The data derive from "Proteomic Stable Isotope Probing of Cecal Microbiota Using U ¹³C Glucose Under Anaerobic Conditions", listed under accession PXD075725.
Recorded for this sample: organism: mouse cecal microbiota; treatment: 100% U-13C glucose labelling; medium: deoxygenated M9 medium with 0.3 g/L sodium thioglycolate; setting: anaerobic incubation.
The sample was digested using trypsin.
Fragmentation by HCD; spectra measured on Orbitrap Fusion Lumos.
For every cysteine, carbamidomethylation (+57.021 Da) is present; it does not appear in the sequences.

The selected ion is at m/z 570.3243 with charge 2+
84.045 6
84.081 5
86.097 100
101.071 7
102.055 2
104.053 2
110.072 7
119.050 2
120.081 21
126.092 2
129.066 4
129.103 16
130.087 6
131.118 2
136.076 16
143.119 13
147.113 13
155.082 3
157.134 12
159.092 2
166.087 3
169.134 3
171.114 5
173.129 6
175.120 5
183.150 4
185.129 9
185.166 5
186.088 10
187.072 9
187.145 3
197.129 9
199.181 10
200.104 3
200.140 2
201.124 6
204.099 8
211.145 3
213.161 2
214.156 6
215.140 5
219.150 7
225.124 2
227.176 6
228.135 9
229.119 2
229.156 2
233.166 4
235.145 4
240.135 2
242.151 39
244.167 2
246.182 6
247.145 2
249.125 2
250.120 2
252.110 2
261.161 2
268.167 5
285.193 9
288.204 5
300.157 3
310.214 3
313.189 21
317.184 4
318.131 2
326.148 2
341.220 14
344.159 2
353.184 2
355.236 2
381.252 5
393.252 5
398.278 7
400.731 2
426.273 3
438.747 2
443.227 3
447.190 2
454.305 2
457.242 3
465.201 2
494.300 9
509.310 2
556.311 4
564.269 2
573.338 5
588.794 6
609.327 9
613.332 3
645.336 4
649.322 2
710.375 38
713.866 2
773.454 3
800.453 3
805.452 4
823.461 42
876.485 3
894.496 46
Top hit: LSGAGAVGPILQG
Confidence in the match: 85%
Close rivals: something else (confidence 15%)
PTMs: none
Error: -0.5 ppm
Intensity explained: 26%
Cleavages seen: 6 of 12
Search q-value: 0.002
Order not shown by the fragments: L1-S2, G3-A6, P9-I10, Q12-G13
Peak annotations:
204.099  y2
317.184  y3
201.124  b2
457.242  b6
556.311  b7
613.332  b8
186.088  y2-H2O
187.072  y2-NH3
300.157  y3-NH3
240.135  b3-H2O
805.452  b10-H2O
173.129  a2
200.104  internal AGA
228.135  internal GAV
268.167  internal GPI
355.236  internal ILQ
381.252  internal GPIL
84.045  imm Q-NH3
86.097  imm L/I
101.071  imm Q